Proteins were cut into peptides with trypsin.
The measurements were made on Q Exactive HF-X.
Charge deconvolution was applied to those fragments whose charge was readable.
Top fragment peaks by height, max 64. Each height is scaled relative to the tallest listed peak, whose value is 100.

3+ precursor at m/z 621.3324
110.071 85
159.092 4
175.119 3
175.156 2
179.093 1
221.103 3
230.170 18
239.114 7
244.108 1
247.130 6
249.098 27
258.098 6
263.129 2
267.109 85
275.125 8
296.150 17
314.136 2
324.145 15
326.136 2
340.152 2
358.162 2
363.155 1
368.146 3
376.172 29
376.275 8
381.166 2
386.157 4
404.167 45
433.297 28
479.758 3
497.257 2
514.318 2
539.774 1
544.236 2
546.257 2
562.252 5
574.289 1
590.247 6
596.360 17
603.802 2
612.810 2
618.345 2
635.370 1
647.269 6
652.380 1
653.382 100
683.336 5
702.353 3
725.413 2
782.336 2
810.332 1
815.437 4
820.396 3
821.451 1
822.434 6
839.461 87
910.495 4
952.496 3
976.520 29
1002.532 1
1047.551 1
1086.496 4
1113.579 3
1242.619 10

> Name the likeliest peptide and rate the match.
1) (tmt)-INGPNNAHIQQVGDR (0.99)

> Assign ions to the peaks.
175.119: y1
574.289: y5
702.353: y6
815.437: y7
952.496: y8
514.318: b3
725.413: b5
839.461: b6
910.495: b7
1047.551: b8
821.451: b6-H2O
822.434: b6-NH3
110.071: imm. H
230.170: whole tag